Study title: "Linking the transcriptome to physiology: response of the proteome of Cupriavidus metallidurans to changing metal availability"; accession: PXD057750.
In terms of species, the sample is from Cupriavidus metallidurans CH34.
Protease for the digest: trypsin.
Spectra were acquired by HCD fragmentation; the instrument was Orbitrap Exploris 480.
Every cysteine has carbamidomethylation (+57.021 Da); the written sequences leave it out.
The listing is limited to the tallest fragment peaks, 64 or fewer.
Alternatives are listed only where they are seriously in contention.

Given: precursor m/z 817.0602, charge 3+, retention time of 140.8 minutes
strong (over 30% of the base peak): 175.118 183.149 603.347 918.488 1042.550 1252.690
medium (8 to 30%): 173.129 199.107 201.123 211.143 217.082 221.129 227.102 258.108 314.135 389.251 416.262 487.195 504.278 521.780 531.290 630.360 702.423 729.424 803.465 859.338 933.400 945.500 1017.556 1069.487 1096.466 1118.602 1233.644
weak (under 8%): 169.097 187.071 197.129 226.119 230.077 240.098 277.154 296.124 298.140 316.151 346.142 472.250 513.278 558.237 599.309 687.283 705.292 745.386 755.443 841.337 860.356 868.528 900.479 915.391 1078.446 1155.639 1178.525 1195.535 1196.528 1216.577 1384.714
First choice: DNQEDKEPLFDTVDTVVDTLR - 0.99
Formula: C104H165N27O41 | Precursor mass error: -2.8 ppm | Matched intensity: 32% | Cleavages seen: 13 of 20 | Organism: Cupriavidus metallidurans | Measured neutral mass: 2448.159 Da | Order taken from the database: D1-N2, Q3-E7, P8-L9, T19-L20
What each peak is:
  175.118 y1
  230.077 b2
  298.140 internal DTV-H2O
  316.151 internal DTV
  389.251 y3
  504.278 y4
  603.347 y5
  702.423 y6
  803.465 y7
  841.337 b7-H2O
  859.338 b7
  900.479 y8-H2O
  918.488 y8
  1017.556 y9
  1069.487 b9
  1118.602 y10
  1233.644 y11